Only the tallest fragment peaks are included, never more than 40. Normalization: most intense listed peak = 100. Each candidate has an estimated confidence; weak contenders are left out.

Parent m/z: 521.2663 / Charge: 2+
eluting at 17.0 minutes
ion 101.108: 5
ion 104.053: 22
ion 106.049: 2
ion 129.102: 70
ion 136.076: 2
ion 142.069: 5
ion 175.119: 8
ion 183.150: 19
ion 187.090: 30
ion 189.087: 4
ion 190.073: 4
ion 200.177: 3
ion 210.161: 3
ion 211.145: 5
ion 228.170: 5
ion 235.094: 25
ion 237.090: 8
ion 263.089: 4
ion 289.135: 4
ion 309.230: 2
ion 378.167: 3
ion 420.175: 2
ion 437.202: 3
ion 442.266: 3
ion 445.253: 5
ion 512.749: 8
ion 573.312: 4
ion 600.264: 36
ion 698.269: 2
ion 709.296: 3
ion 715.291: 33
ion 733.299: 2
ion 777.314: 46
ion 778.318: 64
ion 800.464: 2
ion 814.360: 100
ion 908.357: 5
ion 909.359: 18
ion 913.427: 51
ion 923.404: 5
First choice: KVVDYMMR
Conf.: high, 99%
Modified residues: none | Elemental formula: C45H76N12O12S2 | Calculated mass: 1040.5147 Da | Share of listed intensity explained: 53% | Bond coverage: 6 of 7 | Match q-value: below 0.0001 | Residues the ladder does not order: none
Fragment ions:
ion 101.108: 5 [a1]
ion 104.053: 22 [Imm-M]
ion 106.049: 2 [?]
ion 129.102: 70 [?]
ion 136.076: 2 [Imm-Y]
ion 142.069: 5 [?]
ion 175.119: 8 [y1]
ion 183.150: 19 [?]
ion 187.090: 30 [?]
ion 189.087: 4 [?]
ion 190.073: 4 [?]
ion 200.177: 3 [a2]
ion 210.161: 3 [b2-H2O]
ion 211.145: 5 [b2-NH3]
ion 228.170: 5 [b2]
ion 235.094: 25 [internal MM-CO]
ion 237.090: 8 [?]
ion 263.089: 4 [internal MM]
ion 289.135: 4 [y2-NH3]
ion 309.230: 2 [b3-H2O]
ion 378.167: 3 [internal VDY]
ion 420.175: 2 [y3-NH3]
ion 437.202: 3 [y3]
ion 442.266: 3 [b4]
ion 445.253: 5 [?]
ion 512.749: 8 [precursor-NH3^2]
ion 573.312: 4 [?]
ion 600.264: 36 [y4]
ion 698.269: 2 [y5-NH3]
ion 709.296: 3 [?]
ion 715.291: 33 [y5]
ion 733.299: 2 [?]
ion 777.314: 46 [?]
ion 778.318: 64 [?]
ion 800.464: 2 [?]
ion 814.360: 100 [y6]
ion 908.357: 5 [?]
ion 909.359: 18 [?]
ion 913.427: 51 [y7]
ion 923.404: 5 [?]

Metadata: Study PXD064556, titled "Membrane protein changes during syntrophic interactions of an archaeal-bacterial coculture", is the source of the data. Species in the dataset: Nitratidesulfovibrio vulgaris str. Hildenborough and Methanococcus maripaludis S2. The enzyme used for digestion was trypsin. Fragmentation: HCD; instrument: Orbitrap Exploris 480.